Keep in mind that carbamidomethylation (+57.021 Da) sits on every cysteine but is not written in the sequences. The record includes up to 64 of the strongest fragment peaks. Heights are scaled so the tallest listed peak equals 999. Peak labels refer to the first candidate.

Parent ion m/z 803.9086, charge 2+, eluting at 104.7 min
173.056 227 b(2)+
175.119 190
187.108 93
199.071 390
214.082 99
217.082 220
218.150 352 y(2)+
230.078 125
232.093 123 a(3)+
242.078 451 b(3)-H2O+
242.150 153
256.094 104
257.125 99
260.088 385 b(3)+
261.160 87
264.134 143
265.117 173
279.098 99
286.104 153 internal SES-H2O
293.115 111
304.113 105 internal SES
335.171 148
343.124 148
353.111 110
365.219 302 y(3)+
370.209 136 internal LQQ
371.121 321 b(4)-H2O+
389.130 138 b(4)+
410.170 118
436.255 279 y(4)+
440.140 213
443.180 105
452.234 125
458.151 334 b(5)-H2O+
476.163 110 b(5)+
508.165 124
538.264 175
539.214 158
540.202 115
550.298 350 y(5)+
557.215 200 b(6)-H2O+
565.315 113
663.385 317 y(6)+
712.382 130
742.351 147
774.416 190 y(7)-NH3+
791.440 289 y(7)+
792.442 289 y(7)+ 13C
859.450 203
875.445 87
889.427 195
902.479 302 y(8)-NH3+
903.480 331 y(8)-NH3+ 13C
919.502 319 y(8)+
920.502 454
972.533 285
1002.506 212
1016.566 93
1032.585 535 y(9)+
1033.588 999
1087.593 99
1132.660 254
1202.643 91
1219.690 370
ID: DGSESVLQQLNAFAK, almost certain
Calculated mass: 1605.7999 Da | Explained intensity: 47% | Bonds covered: 12 of 14

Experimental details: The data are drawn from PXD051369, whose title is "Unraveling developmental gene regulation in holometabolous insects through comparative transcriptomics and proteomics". The sample under study is from Bombyx mori. Experimental condition: material: whole animal; time: egg, freshly laid (white); stage: egg. Digestion protease: trypsin. The peptide ions were fragmented by HCD; the mass spectrometer was Orbitrap Exploris 480.